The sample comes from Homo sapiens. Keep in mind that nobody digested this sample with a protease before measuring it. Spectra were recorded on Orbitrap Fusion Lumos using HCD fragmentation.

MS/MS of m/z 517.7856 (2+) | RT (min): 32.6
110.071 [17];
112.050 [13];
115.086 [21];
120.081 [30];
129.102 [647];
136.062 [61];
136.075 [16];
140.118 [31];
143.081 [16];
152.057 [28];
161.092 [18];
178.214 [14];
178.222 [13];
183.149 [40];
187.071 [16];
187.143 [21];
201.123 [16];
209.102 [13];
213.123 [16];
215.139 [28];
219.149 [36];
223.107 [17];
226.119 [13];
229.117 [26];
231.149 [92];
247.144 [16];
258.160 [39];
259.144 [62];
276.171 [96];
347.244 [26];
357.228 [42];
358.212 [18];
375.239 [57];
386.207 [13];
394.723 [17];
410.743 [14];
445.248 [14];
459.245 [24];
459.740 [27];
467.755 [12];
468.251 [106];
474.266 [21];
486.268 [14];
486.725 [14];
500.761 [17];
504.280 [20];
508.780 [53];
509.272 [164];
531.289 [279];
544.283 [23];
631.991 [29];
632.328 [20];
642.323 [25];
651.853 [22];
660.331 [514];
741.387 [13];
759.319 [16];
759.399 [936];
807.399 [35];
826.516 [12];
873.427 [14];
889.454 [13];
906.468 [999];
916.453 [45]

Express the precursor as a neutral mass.
In daltons, 1033.557, from (m/z − 1.00728) × 2.

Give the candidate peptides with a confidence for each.
KFVEGAREV - almost certain

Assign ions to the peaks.
F immonium at 120.081, int(EG) at 187.071, int(FV-CO) at 219.149, y2-H2O at 229.117, int(FV) at 247.144, b2-H2O at 258.160, b2-NH3 at 259.144, b2 at 276.171, a3 at 347.244, b3-H2O at 357.228, b3-NH3 at 358.212, b3 at 375.239, y3-NH3 at 386.207, b7^2 at 394.723, b8^2 at 459.245, y4 at 474.266, b4-H2O at 486.268, b4 at 504.280, precursor-H2O^2 at 508.780, precursor-NH3^2 at 509.272, y5 at 531.289, y6-H2O at 642.323, y6 at 660.331, y7-H2O at 741.387, y7 at 759.399, y8 at 906.468